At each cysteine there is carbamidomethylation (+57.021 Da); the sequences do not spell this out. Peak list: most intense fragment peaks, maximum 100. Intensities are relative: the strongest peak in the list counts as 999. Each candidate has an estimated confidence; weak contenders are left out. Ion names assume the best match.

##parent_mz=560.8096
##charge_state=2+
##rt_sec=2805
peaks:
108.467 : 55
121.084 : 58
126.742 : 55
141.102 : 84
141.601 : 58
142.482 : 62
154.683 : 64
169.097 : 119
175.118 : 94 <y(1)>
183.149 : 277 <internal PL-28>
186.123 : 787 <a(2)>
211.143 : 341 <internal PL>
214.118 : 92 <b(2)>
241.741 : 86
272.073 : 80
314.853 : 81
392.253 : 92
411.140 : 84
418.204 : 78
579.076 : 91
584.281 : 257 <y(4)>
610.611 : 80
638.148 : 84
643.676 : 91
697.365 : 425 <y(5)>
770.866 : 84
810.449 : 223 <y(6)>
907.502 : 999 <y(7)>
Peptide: NVPLIFFDR
How sure: almost certain
Runners-up: none found
Modifications: none
Precursor mass error: -2.7 ppm
Bond coverage: 5 of 8
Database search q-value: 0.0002
Protein: Transcriptional regulator, LacI family (Fjoh_4257, A5FBZ8)
Position in protein: 144-152
Organism: Flavobacterium johnsoniae
Observed mass: 1119.605 Da
Order taken from the database: N1-V2, F6-D8

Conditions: The specimen is from Flavobacterium johnsoniae UW101. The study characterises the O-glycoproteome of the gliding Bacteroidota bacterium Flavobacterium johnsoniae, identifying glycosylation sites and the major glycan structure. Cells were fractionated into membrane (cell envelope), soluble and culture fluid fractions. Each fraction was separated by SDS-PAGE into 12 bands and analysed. Recorded for this sample: strain: UW101; extract: SDS-PAGE gel bands, trypsin digest. Proteins were digested with trypsin. Spectra were acquired on Orbitrap Fusion Lumos.